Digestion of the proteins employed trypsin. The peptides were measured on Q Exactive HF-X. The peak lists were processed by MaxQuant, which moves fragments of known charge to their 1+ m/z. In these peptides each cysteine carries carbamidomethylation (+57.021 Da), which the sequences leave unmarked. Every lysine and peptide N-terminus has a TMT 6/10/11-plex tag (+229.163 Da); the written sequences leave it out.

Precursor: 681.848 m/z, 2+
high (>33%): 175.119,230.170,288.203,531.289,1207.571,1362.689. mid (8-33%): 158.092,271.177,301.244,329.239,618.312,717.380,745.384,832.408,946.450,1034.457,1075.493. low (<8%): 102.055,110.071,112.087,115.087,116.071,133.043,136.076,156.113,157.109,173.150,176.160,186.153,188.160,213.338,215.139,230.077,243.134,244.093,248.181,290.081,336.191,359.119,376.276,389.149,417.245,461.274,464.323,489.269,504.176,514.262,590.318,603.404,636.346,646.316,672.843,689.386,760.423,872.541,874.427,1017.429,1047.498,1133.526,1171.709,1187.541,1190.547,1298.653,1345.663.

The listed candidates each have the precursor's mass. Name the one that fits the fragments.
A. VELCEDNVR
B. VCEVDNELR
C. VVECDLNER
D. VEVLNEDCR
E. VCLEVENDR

Option: B; peptide: VCEVDNELR.

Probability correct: 99%
Annotated peaks: 175.119: y1 +R, 288.203: y2 +L, 417.245: y3 +E, 531.289: y4 +N, 646.316: y5 +D, 745.384: y6 +V, 874.427: y7 +E, 1034.457: y8 +C, 329.239: b1 +V, 489.269: b2 +C, 618.312: b3 +E, 717.380: b4 +V, 832.408: b5 +D, 946.450: b6 +N, 1075.493: b7 +E, 157.109: y1-H2O, 158.092: y1-NH3, 271.177: y2-NH3, 514.262: y4-NH3, 1017.429: y8-NH3, 301.244: a1, 461.274: a2, 590.318: a3, 689.386: a4, 1047.498: a7, 672.843: parent-H2O^2+, 1362.689: parent, 215.139: int(EL-CO), 230.077: int(DN), 243.134: int(EL), 244.093: int(NE), 290.081: int(CE), 359.119: int(DNE), 389.149: int(CEV), 504.176: int(CEVD), 102.055: Imm-E, 112.087: Imm-R-NH3, 133.043: Imm-C(cam), 230.170: cleaved tag